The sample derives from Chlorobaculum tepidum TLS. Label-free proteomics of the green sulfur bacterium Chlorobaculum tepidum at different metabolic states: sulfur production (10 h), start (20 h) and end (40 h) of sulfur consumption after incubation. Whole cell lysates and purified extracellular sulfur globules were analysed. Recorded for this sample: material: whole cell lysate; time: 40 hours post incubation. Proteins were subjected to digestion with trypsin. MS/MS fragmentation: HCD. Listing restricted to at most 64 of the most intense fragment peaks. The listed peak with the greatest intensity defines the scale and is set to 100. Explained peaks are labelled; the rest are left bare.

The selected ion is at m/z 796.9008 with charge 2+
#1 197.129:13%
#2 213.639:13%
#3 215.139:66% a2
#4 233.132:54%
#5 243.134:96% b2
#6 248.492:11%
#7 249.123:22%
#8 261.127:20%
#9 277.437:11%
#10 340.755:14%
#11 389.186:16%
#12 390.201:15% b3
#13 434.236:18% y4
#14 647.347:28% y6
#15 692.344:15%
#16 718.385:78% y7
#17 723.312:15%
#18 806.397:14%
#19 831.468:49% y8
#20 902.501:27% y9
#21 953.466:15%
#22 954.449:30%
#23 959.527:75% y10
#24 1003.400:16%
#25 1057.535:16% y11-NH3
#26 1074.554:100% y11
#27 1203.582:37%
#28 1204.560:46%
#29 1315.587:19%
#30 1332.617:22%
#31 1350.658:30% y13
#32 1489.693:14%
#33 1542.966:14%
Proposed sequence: IEFEN[+0.9840]GAIANVTASR
Est. probability: 99%
Other possibilities: n/a
Modifications: deamidation on N5
Elemental formula: C68H109N19O25
Calculated monoisotopic mass: 1591.7842 Da
Explained intensity: 58%
Bond coverage: 9 of 14
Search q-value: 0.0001
Observed mass: 1591.787 Da
Order not fixed by the main ion series: I1-E2, N10-V11, T12-R15